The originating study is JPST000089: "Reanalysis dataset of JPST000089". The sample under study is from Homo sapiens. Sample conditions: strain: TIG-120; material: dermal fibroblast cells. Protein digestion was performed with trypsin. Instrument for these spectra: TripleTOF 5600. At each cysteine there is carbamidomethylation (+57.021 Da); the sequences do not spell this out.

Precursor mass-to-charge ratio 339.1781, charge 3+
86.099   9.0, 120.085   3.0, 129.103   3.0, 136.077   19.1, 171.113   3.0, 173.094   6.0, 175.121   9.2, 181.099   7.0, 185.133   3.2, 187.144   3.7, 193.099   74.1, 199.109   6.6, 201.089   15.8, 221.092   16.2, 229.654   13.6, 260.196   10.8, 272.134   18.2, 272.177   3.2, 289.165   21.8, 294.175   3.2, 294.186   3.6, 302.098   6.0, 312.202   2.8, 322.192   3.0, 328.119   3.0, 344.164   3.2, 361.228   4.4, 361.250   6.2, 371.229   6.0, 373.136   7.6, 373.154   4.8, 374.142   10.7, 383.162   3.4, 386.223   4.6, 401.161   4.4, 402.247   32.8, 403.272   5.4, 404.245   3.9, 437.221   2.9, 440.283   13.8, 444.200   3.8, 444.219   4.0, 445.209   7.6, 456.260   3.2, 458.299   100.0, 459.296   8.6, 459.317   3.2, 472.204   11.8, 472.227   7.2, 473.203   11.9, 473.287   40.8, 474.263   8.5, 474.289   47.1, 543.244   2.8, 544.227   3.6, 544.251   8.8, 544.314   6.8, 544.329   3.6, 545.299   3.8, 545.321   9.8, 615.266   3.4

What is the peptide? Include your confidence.
AEGDVAALNR
How sure: near certain, 99%

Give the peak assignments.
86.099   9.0 L/I immonium, 120.085   3.0 none, 129.103   3.0 none, 136.077   19.1 none, 171.113   3.0 none, 173.094   6.0 a2, 175.121   9.2 y1, 181.099   7.0 none, 185.133   3.2 none, 187.144   3.7 none, 193.099   74.1 none, 199.109   6.6 none, 201.089   15.8 b2, 221.092   16.2 none, 229.654   13.6 none, 260.196   10.8 none, 272.134   18.2 y2-17, 272.177   3.2 none, 289.165   21.8 y2, 294.175   3.2 none, 294.186   3.6 none, 302.098   6.0 internal EGD, 312.202   2.8 none, 322.192   3.0 y6^2+, 328.119   3.0 none, 344.164   3.2 none, 361.228   4.4 none, 361.250   6.2 none, 371.229   6.0 none, 373.136   7.6 b4, 373.154   4.8 none, 374.142   10.7 none, 383.162   3.4 none, 386.223   4.6 none, 401.161   4.4 none, 402.247   32.8 y3, 403.272   5.4 none, 404.245   3.9 none, 437.221   2.9 none, 440.283   13.8 none, 444.200   3.8 none, 444.219   4.0 none, 445.209   7.6 none, 456.260   3.2 y4-17, 458.299   100.0 none, 459.296   8.6 none, 459.317   3.2 none, 472.204   11.8 b5, 472.227   7.2 none, 473.203   11.9 none, 473.287   40.8 y4, 474.263   8.5 none, 474.289   47.1 none, 543.244   2.8 b6, 544.227   3.6 none, 544.251   8.8 none, 544.314   6.8 y5, 544.329   3.6 none, 545.299   3.8 none, 545.321   9.8 none, 615.266   3.4 none

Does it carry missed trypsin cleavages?
Zero.

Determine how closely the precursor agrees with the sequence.
Theoretical m/z = 339.1771, thus error = +3.0 ppm.